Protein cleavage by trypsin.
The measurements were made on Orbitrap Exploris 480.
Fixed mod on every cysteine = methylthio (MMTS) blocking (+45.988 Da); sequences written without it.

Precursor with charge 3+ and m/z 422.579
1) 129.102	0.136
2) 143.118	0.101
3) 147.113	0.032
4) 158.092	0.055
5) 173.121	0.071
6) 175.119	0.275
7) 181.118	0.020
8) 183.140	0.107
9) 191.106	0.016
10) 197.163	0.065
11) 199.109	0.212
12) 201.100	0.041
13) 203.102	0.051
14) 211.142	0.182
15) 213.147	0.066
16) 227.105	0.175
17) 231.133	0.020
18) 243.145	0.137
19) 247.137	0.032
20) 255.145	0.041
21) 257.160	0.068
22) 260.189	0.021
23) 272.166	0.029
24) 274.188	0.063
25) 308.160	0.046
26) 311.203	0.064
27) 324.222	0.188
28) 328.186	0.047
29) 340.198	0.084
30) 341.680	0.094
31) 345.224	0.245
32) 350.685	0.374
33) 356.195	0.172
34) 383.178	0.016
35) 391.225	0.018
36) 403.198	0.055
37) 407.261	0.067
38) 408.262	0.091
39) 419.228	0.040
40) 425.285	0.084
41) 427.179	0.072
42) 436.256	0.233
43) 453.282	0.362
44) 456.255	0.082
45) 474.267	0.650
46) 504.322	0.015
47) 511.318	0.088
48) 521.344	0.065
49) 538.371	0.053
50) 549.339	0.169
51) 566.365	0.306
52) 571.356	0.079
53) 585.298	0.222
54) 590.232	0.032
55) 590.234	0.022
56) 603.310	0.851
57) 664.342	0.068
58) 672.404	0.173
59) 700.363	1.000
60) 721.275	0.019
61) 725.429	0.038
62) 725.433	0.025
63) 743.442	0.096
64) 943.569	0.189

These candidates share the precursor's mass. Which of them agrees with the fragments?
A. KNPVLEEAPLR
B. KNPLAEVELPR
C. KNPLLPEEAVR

C. Matches (b and y ions) = 3 for A, 4 for B and 11 for C.

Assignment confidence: 0.99
Matched peaks: 175.119 y1, 274.188 y2, 345.224 y3, 474.267 y4, 603.310 y5, 700.363 y6, 350.685 y6²⁺, 243.145 b2, 340.198 b3, 453.282 b4, 566.365 b5, 158.092 y1-NH3, 257.160 y2-NH3, 456.255 y4-H2O, 585.298 y5-H2O, 341.680 y6-H2O²⁺, 436.256 b4-NH3, 549.339 b5-NH3, 425.285 a4, 538.371 a5, 199.109 int(PE-CO), 211.142 int(PL), 227.105 int(PE), 427.179 int(PEEA)